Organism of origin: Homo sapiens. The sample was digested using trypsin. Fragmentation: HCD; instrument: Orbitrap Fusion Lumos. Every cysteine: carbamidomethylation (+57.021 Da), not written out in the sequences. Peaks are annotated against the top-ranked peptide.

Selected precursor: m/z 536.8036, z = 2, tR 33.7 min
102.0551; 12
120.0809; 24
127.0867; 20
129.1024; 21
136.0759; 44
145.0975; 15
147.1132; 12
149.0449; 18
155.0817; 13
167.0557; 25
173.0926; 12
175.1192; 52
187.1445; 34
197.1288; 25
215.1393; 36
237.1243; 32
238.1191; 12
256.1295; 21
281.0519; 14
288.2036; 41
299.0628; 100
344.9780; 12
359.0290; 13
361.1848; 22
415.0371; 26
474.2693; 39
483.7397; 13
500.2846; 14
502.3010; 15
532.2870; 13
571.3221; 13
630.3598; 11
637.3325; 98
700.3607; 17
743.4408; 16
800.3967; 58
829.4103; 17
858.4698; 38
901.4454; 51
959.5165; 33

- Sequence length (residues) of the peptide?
  A total of 9 residues.

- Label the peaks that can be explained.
  m/z 129.1024: y1-H2O
m/z 147.1132: y1
m/z 187.1445: a2
m/z 197.1288: b2-H2O
m/z 215.1393: b2
m/z 502.3010: y4
m/z 630.3598: y5
m/z 743.4408: y6
m/z 858.4698: y7
m/z 959.5165: y8

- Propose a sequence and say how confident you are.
  ITDLQNQLK - secure

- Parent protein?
  Hyaluronan mediated motility receptor (HMMR, O75330), residues 537 to 545.